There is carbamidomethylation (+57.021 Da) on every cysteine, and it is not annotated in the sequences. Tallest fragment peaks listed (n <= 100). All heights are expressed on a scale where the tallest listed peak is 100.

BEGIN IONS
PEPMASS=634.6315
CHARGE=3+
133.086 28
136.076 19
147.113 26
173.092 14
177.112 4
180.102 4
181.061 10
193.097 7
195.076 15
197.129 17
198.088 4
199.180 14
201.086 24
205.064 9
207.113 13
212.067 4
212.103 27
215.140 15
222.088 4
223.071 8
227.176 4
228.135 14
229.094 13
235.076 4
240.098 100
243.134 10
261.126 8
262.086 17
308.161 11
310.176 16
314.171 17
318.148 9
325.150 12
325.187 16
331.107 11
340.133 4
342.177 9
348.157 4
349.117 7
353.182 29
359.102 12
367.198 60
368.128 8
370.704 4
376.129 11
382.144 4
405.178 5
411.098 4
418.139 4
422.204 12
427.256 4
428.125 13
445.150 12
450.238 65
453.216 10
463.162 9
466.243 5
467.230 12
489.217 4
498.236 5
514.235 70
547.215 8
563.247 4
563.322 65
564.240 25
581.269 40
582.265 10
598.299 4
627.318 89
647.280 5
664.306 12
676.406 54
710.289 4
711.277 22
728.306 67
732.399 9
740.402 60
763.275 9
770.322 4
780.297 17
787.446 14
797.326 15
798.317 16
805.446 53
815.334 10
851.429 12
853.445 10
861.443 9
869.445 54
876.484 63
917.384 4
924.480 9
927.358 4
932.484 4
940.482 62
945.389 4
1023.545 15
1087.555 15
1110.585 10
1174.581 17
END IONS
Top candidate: [Gln->pyro-Glu]-QQLNNM[Oxidation]SFAEIIM[Oxidation]GYK, probability 99%
PTMs: cyclisation to pyroglutamate on the N-terminus, oxidation on M6 and oxidation on M13
Calculated mass: 1900.8699 Da
Mass error: +1.4 ppm
Share of listed intensity explained: 82%
Bonds covered: 14 of 15
Observed mass: 1900.873 Da
Stretches of unproven order: Q1-Q2
Assigned peaks: y1 at 147.113; y2 at 310.176; y3 at 367.198; y4 at 514.235; y5 at 627.318; y6 at 740.402; y6++ at 370.704; y7 at 869.445; y8 at 940.482; y9 at 1087.555; y10 at 1174.581; b2 at 240.098; b3 at 353.182; b4 at 467.230; b5 at 581.269; b6 at 728.306; b7 at 815.334; y4-CH4SO at 450.238; y5-CH4SO at 563.322; y6-CH4SO at 676.406; y7-CH4SO at 805.446; y7-H2O at 851.429; y8-CH4SO at 876.484; y9-CH4SO at 1023.545; y10-CH4SO at 1110.585; b2-H2O at 222.088; b2-NH3 at 223.071; b5-NH3 at 564.240; b6-CH4SO at 664.306; b6-H2O at 710.289; b6-NH3 at 711.277; b7-H2O at 797.326; b7-NH3 at 798.317; a2 at 212.103; a3 at 325.187; internal-AE-CO at 173.092; internal-II-CO at 199.180; internal-AE at 201.086; internal-M[Oxidation]G at 205.064; internal-EI-CO at 215.140; internal-II at 227.176; internal-LN at 228.135; internal-NN at 229.094; internal-M[Oxidation]S at 235.076; internal-EI at 243.134; internal-IM[Oxidation] at 261.126; internal-NM[Oxidation] at 262.086; internal-AEI at 314.171; internal-IM[Oxidation]G at 318.148; internal-NM[Oxidation]S-H2O at 331.107; internal-LNN at 342.177; internal-FAE at 348.157; internal-NM[Oxidation]S at 349.117; internal-M[Oxidation]GY at 368.128; internal-NNM[Oxidation] at 376.129; internal-M[Oxidation]SF at 382.144; internal-AEII at 427.256; internal-NNM[Oxidation]S at 463.162; internal-LNNM[Oxidation] at 489.217; imm(Y) at 136.076; b5 M+1 at 582.265

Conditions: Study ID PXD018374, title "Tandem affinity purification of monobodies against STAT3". The sample was obtained from Homo sapiens. The instrument in this experiment was Q Exactive.